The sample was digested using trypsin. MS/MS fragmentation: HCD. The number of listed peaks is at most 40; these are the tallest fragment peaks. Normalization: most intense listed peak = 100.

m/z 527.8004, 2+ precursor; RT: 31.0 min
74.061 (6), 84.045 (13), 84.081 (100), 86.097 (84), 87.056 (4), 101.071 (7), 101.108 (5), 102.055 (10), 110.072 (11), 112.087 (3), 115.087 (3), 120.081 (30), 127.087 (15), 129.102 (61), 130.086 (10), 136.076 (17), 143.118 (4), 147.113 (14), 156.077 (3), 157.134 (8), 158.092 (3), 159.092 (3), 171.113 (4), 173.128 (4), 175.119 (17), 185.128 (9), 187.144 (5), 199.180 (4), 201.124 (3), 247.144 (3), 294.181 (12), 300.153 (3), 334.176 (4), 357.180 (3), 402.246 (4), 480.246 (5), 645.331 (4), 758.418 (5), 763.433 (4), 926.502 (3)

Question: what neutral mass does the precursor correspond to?
1053.586 Da, i.e. (m/z − 1.00728) × 2.

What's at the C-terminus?
Residue: lysine (K).

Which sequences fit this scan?
KYGLIGEFK, confident, 99%

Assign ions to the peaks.
84.045: immonium E-H2O, 84.081: immonium K-NH3, 86.097: immonium L/I, 101.108: a1, 102.055: immonium E, 120.081: immonium F, 129.102: y1-H2O, 130.086: y1-NH3, 136.076: immonium Y, 147.113: y1, 294.181: y2, 300.153: int. IGE, 334.176: int. YGL, 480.246: y4, 763.433: y7, 926.502: y8

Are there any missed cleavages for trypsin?
1, C-terminal to K1.

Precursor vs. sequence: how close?
Using the theoretical m/z of 527.8002, one obtains an error of +0.3 ppm.

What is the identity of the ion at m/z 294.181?
For m/z 294.181, the assignment is y2: the last 2 residues (FK), charge 1+.